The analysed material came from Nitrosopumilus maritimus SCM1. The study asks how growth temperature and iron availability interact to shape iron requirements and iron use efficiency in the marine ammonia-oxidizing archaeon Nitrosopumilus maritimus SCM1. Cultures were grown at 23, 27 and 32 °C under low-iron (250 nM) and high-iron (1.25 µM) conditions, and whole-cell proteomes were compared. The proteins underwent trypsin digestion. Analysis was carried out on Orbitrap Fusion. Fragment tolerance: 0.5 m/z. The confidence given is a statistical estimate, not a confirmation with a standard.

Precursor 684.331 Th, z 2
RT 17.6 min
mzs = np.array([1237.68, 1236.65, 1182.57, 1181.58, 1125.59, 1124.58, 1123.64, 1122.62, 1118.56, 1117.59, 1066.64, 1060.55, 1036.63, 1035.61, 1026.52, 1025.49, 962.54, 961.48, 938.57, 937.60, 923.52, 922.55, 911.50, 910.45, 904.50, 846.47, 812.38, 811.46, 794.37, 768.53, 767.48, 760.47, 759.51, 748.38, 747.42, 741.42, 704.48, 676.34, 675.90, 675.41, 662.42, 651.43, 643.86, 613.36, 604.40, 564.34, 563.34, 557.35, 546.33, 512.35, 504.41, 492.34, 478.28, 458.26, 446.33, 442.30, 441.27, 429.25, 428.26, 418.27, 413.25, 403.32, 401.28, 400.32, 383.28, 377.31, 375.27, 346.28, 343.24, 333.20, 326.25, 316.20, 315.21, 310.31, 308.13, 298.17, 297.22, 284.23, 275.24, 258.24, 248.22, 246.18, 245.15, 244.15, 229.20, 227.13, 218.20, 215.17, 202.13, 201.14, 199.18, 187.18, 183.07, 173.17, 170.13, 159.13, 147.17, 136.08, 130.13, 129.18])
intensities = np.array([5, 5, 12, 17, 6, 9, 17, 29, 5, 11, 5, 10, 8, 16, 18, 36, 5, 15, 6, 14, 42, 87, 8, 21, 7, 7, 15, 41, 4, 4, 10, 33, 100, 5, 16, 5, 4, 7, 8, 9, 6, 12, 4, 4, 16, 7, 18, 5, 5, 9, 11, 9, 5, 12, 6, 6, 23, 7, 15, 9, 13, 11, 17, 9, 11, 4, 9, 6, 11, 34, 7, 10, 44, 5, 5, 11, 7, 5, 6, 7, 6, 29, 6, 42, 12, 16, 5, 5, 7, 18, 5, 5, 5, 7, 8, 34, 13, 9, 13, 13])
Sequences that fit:
1) MNSIYPVADETK, probability 99%
PTMs: none; Explained intensity: 45%; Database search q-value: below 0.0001; From protein: OBG-type G domain-containing protein (Nmar_0980, A9A3E4); Observed mass: 1366.647 Da
Labelled peaks:
  759.51 y7+
  922.55 y8+
  315.21 b3-H2O+
  923.52 y8+ iso1
  333.20 b3+
  760.47 y7+ iso1
  246.18 b2+
  1122.62 y10+
  563.34 y5+
  1123.64 y10+ iso1
  1035.61 y9+
  428.26 b4-H2O+
  147.17 y1+
  130.13 y1-NH3+
  129.18 y1-H2O+
  229.20 b2-NH3+
  418.27 a4+
  675.41 prec-H2O++
  492.34 y4+
  136.08 imm(Y)
  1036.63 y9+ iso1
  564.34 y5+ iso1
  904.50 y8-H2O+
  662.42 y6+
  446.33 b4+
  248.22 y2+
  741.42 y7-H2O+
  218.20 a2+
  1236.65 y11+
  546.33 y5-NH3+
  377.31 y3+